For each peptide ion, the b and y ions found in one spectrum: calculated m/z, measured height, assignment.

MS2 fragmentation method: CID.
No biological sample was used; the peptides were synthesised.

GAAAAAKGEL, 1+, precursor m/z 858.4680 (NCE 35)
<peaks>
271.140, 4 (b4)
342.177, 17 (b5)
413.214, 41 (b6)
446.261, 24 (y4)
517.298, 22 (y5)
541.309, 15 (b7)
588.335, 12 (y6)
598.331, 24 (b8)
659.372, 10 (y7)
727.373, 100 (b9)
730.409, 7 (y8)
</peaks>

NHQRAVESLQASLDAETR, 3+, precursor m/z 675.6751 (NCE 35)
<peaks>
252.109, 6 (b2)
268.638, 2 (b4(2+))
276.167, 12 (y2)
296.140, 4 (y5(2+))
304.157, 4 (b5(2+))
353.691, 4 (b6(2+))
380.168, 2 (b3)
396.198, 2 (y7(2+))
405.209, 8 (y3)
418.212, 7 (b7(2+))
431.717, 4 (y8(2+))
461.728, 16 (b8(2+))
476.246, 16 (y4)
495.746, 14 (y9(2+))
518.270, 35 (b9(2+))
536.269, 1 (b4)
552.288, 6 (y10(2+))
582.299, 100 (b10(2+))
591.273, 59 (y5)
595.804, 5 (y11(2+))
607.306, 6 (b5)
617.818, 100 (b11(2+))
660.326, 3 (y12(2+))
661.334, 18 (b12(2+))
704.357, 26 (y6)
706.374, 8 (b6)
709.860, 7 (y13(2+))
717.876, 17 (b13(2+))
745.378, 3 (y14(2+))
775.390, 24 (b14(2+))
791.389, 74 (y7)
810.908, 11 (b15(2+))
823.429, 4 (y15(2+))
835.417, 16 (b7)
862.427, 65 (y8)
875.429, 25 (b16(2+))
887.458, 11 (y16(2+))
922.449, 3 (b8)
925.953, 7 (b17(2+))
955.988, 2 (y17(2+))
990.485, 28 (y9)
1035.533, 14 (b9)
1103.569, 1 (y10)
1163.592, 2 (b10)
1190.601, 3 (y11)
</peaks>

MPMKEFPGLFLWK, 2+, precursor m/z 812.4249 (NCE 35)
<peaks>
333.192, 15 (y2)
360.141, 25 (b3)
446.276, 15 (y3)
488.236, 23 (b4)
516.256, 4 (b9(2+))
568.811, 8 (y9(2+))
589.790, 4 (b10(2+))
593.345, 31 (y4)
617.279, 19 (b5)
632.858, 21 (y10(2+))
646.333, 17 (b11(2+))
698.378, 60 (y11(2+))
706.429, 10 (y5)
739.372, 19 (b12(2+))
746.905, 58 (y12(2+))
763.450, 17 (y6)
764.347, 94 (b6)
860.503, 100 (y7)
861.400, 50 (b7)
918.421, 2 (b8)
1007.571, 62 (y8)
1031.505, 15 (b9)
1136.614, 77 (y9)
1178.574, 10 (b10)
1264.709, 25 (y10)
1291.658, 38 (b11)
1395.749, 10 (y11)
1477.737, 8 (b12)
</peaks>

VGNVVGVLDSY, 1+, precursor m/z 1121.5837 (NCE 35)
<peaks>
370.208, 2 (b4)
469.277, 4 (b5)
497.224, 2 (y4)
526.298, 6 (b6)
596.293, 3 (y5)
625.367, 9 (b7)
653.314, 12 (y6)
738.451, 17 (b8)
752.383, 17 (y7)
851.451, 7 (y8)
853.478, 21 (b9)
940.510, 100 (b10)
965.494, 2 (y9)
</peaks>

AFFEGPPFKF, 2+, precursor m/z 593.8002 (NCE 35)
<peaks>
219.113, 29 (b2)
294.181, 42 (y2)
366.181, 29 (b3)
441.250, 7 (y3)
484.747, 65 (y8(2+))
495.224, 56 (b4)
511.261, 17 (b9(2+))
538.302, 11 (y4)
552.245, 46 (b5)
558.282, 11 (y9(2+))
635.355, 93 (y5)
649.298, 7 (b6)
692.377, 100 (y6)
746.351, 6 (b7)
821.419, 45 (y7)
893.419, 78 (b8)
968.488, 93 (y8)
1021.514, 65 (b9)
</peaks>

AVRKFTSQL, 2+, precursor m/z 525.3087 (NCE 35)
<peaks>
171.113, 13 (b2)
260.160, 13 (y2)
327.214, 38 (b3)
347.193, 11 (y3)
352.216, 4 (b6(2+))
395.732, 11 (b7(2+))
440.256, 13 (y7(2+))
448.240, 11 (y4)
455.309, 31 (b4)
459.761, 100 (b8(2+))
489.790, 20 (y8(2+))
595.309, 7 (y5)
602.377, 49 (b5)
703.425, 51 (b6)
723.404, 16 (y6)
790.457, 38 (b7)
879.505, 9 (y7)
918.516, 9 (b8)
</peaks>

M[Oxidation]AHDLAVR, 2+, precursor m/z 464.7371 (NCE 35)
<peaks>
175.119, 6 (y1)
219.080, 3 (b2)
274.187, 4 (y2)
292.628, 3 (b5(2+))
345.224, 6 (y3)
356.139, 100 (b3)
391.219, 9 (y7(2+))
458.309, 13 (y4)
471.166, 2 (b4)
573.336, 22 (y5)
584.250, 3 (b5)
655.287, 3 (b6)
710.394, 18 (y6)
754.355, 5 (b7)
781.432, 2 (y7)
</peaks>

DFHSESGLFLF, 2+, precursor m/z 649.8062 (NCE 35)
<peaks>
279.170, 7 (y2)
426.239, 5 (y3)
510.725, 18 (b9(2+))
567.267, 100 (b10(2+))
616.236, 2 (b5)
683.376, 1 (y6)
873.374, 15 (b8)
1020.442, 30 (b9)
1133.526, 11 (b10)
</peaks>

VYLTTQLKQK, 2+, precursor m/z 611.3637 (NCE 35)
<peaks>
263.139, 41 (b2)
275.171, 8 (y2)
373.232, 2 (y6(2+))
376.223, 10 (b3)
403.266, 13 (y3)
423.756, 11 (y7(2+))
474.282, 3 (b8(2+))
477.271, 7 (b4)
480.298, 100 (y8(2+))
516.350, 16 (y4)
561.830, 57 (y9(2+))
578.318, 4 (b5)
644.409, 12 (y5)
706.377, 6 (b6)
745.457, 39 (y6)
819.461, 10 (b7)
846.504, 76 (y7)
947.556, 5 (b8)
959.588, 65 (y8)
1075.615, 14 (b9)
1122.652, 1 (y9)
</peaks>

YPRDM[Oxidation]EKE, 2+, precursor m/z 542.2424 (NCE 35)
<peaks>
276.155, 7 (y2)
276.620, 2 (y4(2+))
405.198, 7 (y3)
412.184, 6 (y6(2+))
417.224, 4 (b3)
460.711, 16 (y7(2+))
468.716, 100 (b7(2+))
532.251, 24 (b4)
552.233, 10 (y4)
667.260, 3 (y5)
679.287, 7 (b5)
808.329, 56 (b6)
920.414, 2 (y7)
936.424, 9 (b7)
</peaks>

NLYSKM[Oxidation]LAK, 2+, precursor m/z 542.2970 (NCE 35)
<peaks>
218.150, 5 (y2)
228.134, 21 (b2)
331.234, 3 (y3)
391.198, 27 (b3)
428.733, 66 (y7(2+))
469.244, 2 (b8(2+))
478.269, 18 (y4)
485.276, 27 (y8(2+))
606.325, 13 (b5)
693.396, 52 (y6)
753.360, 3 (b6)
856.460, 100 (y7)
866.444, 6 (b7)
937.481, 13 (b8)
</peaks>

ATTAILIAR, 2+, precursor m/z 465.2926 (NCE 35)
<peaks>
173.092, 18 (b2)
175.119, 12 (y1)
246.156, 45 (y2)
274.140, 2 (b3)
328.726, 6 (y6(2+))
345.177, 26 (b4)
359.240, 89 (y3)
379.250, 37 (y7(2+))
458.261, 3 (b5)
472.324, 100 (y4)
571.345, 54 (b6)
585.408, 65 (y5)
656.445, 26 (y6)
684.429, 29 (b7)
755.466, 12 (b8)
757.493, 60 (y7)
</peaks>